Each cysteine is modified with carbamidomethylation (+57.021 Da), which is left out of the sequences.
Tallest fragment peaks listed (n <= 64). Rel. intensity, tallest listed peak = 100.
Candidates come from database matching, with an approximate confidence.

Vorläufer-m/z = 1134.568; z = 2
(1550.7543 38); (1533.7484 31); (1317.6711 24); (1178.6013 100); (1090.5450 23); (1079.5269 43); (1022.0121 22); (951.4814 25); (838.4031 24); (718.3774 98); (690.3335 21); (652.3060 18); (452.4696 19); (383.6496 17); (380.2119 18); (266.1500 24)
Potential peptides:
#1 TIDGGAHWIQVPTSSPPASISF, tentative, 60%
Neutral mass: 2267.121 Da
Peak identities:
718.38	y7
1090.55	y11
1317.67	y13
652.31	b7
1079.53	b10
1178.60	b11
1550.75	b15
1533.75	b15-NH3
266.15	internal PPA

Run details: Origin (species): Ferrimicrobium acidiphilum DSM 19497. Experimental condition: strain: DSM 19497; material: cells. The digestion used trypsin. For these measurements the instrument was Orbitrap Fusion and fragmentation was done by HCD.